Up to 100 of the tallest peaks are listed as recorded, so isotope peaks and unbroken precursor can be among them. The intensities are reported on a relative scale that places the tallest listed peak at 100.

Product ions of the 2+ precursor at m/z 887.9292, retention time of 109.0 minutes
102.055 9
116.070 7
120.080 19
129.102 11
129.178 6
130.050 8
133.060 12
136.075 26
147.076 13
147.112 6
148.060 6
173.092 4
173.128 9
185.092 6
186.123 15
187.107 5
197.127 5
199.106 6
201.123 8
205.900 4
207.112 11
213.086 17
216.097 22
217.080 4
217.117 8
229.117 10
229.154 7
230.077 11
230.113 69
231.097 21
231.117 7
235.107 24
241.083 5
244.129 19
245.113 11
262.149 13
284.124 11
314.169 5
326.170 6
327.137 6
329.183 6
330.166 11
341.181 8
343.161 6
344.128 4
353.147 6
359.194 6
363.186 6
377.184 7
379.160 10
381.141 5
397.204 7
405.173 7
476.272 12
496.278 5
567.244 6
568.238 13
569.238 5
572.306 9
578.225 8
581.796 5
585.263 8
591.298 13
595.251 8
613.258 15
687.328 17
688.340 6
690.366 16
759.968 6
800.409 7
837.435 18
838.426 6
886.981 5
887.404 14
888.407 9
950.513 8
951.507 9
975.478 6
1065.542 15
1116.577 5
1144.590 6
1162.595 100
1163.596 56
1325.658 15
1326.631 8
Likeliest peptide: YATNYPDIFVDLTDK, probability 99%
Mods: none
Elemental formula: C82H119N17O27
Matched intensity: 48%
Bonds covered: 11 of 14
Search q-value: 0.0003
Protein's organism: Blautia producta
Labelled peaks:
120.080  immonium F
129.102  y1-H2O
136.075  immonium Y
147.112  y1
207.112  a2
235.107  b2
244.129  y2-H2O
245.113  y2-NH3
326.170  internal PDI
330.166  internal DLT
363.186  y3
379.160  internal TNY
476.272  y4
572.306  internal PDIFV
581.796  y10++
585.263  a5
591.298  y5
595.251  b5-H2O
613.258  b5
687.328  internal PDIFVD
690.366  y6
837.435  y7
950.513  y8
1065.542  y9
1144.590  y10-H2O
1162.595  y10
1163.596  y10 isotope
1325.658  y11

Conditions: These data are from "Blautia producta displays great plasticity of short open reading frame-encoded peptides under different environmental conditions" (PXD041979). This one is from Blautia producta ATCC 27340 = DSM 2950. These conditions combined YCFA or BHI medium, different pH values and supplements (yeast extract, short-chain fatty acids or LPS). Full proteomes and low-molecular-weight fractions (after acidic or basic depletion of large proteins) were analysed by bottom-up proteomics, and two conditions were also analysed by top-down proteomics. Cells were lysed by freeze-thaw in guanidine buffer. Large proteins were depleted by ACN precipitation with NaCl/TFA (acidic) or TEAB (basic). Samples were trypsin-digested for bottom-up C18 nanoLC-MS/MS (Q Exactive Plus, DDA HCD) or run intact by top-down C4 LC-FAIMS-MS/MS (Orbitrap Fusion Lumos). Experimental condition: strain: DSM 2950; genome: CP039126; material: cells; time: exponential phase; medium: YCFA; extract: low-molecular-weight fraction, basic depletion (ACN/TEAB). Digestion protease: trypsin. The peptide ions were fragmented by HCD.